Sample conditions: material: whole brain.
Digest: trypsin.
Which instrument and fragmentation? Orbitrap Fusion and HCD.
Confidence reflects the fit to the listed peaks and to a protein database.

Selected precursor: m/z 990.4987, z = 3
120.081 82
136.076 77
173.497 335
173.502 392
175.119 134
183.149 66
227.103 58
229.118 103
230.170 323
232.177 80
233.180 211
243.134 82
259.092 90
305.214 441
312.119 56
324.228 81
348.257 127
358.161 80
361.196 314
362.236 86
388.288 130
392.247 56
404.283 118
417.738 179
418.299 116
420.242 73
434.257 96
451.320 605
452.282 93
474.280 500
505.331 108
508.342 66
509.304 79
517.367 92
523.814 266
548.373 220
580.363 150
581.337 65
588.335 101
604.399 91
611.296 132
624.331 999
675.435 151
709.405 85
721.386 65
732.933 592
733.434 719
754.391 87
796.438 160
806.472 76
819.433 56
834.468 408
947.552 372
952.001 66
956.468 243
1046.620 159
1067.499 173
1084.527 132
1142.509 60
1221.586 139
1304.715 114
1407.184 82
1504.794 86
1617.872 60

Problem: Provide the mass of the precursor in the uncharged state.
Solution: Applying (m/z − 1.00728) × 3 yields 2968.474 Da.

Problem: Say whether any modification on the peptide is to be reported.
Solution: Yes, as follows: a TMTpro tag on the N-terminus, carbamidomethylation on C16 and a TMTpro tag on K20.

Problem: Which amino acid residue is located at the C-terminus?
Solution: Residue: lysine (K).

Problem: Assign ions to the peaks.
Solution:
y1	451.320
y2	580.363
y3	709.405
y4	796.438
y5	956.468
y6	1084.527
y7	1221.586
y7++	611.296
b1	362.236
b2	509.304
b3	624.331
b4	721.386
b5	834.468
b6	947.552
b7	1046.620
b9	1304.715
b12	1617.872
y6-NH3	1067.499
a5	806.472
int(PLL)	324.228
int(VEE)	358.161
F immonium	120.081
intact tag	305.214

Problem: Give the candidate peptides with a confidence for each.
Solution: (tmtpro)-GFDPLLVEEALEMHQC(cam)SEEK(tmtpro) (prob. 99%)